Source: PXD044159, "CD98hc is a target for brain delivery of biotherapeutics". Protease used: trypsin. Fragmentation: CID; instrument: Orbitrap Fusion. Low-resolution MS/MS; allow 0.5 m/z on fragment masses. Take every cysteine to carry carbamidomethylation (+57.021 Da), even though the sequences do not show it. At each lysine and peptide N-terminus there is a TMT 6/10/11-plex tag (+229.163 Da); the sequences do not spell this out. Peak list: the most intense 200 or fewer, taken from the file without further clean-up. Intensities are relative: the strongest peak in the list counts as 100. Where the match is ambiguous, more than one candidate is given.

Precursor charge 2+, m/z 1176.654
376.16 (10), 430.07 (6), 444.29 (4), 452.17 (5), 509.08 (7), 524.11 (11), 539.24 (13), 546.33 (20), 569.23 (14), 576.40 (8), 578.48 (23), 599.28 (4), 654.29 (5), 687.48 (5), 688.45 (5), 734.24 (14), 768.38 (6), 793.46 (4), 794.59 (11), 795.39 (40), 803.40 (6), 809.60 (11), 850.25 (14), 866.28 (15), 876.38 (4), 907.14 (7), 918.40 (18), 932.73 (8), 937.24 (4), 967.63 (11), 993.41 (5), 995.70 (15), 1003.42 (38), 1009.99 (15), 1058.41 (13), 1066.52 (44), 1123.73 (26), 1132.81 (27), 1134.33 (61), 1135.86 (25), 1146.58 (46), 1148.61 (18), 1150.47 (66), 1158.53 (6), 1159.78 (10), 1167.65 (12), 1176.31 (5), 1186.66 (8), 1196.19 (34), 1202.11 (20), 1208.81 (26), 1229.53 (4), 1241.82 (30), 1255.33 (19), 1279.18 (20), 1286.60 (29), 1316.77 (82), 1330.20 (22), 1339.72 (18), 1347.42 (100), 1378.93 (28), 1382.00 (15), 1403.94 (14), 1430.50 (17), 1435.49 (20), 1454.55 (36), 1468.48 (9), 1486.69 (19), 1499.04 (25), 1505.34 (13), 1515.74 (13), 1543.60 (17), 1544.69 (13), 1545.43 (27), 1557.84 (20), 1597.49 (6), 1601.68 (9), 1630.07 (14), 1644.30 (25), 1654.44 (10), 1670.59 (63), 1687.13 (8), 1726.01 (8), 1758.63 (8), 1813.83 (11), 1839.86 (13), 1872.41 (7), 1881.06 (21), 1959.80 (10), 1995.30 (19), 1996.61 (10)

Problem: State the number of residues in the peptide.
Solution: 17 residues long.

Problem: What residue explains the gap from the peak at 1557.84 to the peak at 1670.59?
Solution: The gap comes to 112.75. The residue that fits is leucine or isoleucine (L/I), residue mass 113.08.

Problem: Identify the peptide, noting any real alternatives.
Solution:
1) QNPLLAEAYSNLGNVYK | 99%

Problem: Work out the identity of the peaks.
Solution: y1 376.16, y2 539.24, y5 809.60, y8 1123.73, y9 1286.60, y11 1486.69, y12 1557.84, y13 1670.59, y15 1881.06, b3 569.23, b5 795.39, b6 866.28, b7 995.70, b8 1066.52, b9 1229.53, b10 1316.77, b11 1430.50, b12 1543.60, b15 1813.83, y4-H2O 734.24, y10-H2O 1339.72, b16-NH3 1959.80, a2 444.29, a4 654.29, a7 967.63, a12 1515.74, precursor-H2O++ 1167.65, b12 isotope 1544.69

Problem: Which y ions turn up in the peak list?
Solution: y1, y2, y5, y8, y9, y11, y12, y13 and y15.

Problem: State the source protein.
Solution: UDP-N-acetylglucosamine--peptide N-acetylglucosaminyltransferase 110 kDa subunit (OGT, O15294), residues 84 to 100.